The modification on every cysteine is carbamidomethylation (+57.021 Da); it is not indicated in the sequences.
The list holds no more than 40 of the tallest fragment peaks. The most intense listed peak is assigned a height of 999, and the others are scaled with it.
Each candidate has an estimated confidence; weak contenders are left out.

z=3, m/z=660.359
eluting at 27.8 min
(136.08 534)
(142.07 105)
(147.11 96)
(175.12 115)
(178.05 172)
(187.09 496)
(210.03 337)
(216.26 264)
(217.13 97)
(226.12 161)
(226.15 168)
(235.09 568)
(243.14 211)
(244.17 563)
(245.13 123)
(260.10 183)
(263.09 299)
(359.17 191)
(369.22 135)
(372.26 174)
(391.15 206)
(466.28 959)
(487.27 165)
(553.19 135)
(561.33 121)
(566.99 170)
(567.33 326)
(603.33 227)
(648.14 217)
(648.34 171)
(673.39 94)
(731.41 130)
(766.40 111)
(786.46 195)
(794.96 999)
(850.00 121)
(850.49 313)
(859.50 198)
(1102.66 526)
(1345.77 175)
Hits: {"MMQPFNKPSGTFIKKPK": "90%"}
Calculated monoisotopic mass: 1978.0532 Da | Matched intensity: 40% | Bond coverage: 6 of 16 | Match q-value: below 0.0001 | Protein match: DBIRD complex subunit ZNF326 (ZNF326, Q5BKZ1) | Residues: 241-257 | Neutral mass: 1978.055 Da | Stretches of unproven order: P4-K7, P8-K14
Peak labels:
y1: 147.11
y2-H2O: 226.15
a2: 235.09
y2: 244.17
b2: 263.09
internal PFN: 359.17
y3: 372.26
b3: 391.15
internal PFNK: 487.27
y14 2+: 794.96
y15-NH3 2+: 850.49
y10: 1102.66

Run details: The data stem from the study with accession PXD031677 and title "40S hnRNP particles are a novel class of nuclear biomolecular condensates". Origin (species): Homo sapiens. The peptides come from proteins digested with trypsin.